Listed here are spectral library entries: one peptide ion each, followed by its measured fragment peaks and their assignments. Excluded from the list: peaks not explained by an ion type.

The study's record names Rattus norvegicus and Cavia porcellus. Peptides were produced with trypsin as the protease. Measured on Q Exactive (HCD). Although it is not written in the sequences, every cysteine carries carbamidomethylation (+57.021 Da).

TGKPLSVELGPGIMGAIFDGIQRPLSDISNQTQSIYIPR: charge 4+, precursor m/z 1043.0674
298.178|18 <PLS internal>;
385.257|27 <y3>;
497.310|17 <b5>;
526.287|21 <PLSVE internal>;
548.323|58 <y4>;
661.411|27 <y5>;
683.415|29 <b7>;
748.440|74 <y6>;
812.456|28 <b8>;
876.500|58 <y7>;
925.543|29 <b9>;
977.546|82 <y8>;
982.568|44 <b10>;
994.533|24 <y17++>;
1088.578|21 <y9-NH3>;
1105.609|25 <y9>;
1134.614|17 <y20-H2O++>;
1135.108|28 <y20-NH3++>;
1136.633|37 <b12>;
1143.620|100 <y20++>;
1192.612|19 <y21-NH3++>;
1201.135|21 <y21++>;
1201.635|48 <y10-H2O>;
1219.651|24 <y10>;
1249.725|18 <b13>;
1266.150|23 <y22-NH3++>;
1274.676|72 <y22++>;
1306.678|30 <y11>;
1331.217|27 <y23++>;
1366.726|18 <y24++>;
1386.737|24 <y25-NH3++>;
1395.241|45 <y25++>;
1419.769|45 <y12>;
1460.766|32 <y26++>;
1831.974|21 <y16>
Est. probability: 0.99

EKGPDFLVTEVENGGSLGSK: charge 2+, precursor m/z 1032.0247
147.113|75 <y1>;
240.135|71 <b2-H2O>;
291.167|78 <y3>;
404.252|52 <y4>;
509.239|35 <b5-H2O>;
548.309|35 <y6>;
605.327|100 <y7>;
686.358|38 <y14-H2O++>;
719.372|63 <y8>;
848.414|49 <y9>;
947.485|42 <y10>;
1177.574|97 <y12>;
1276.646|54 <y13>
Est. probability: 0.99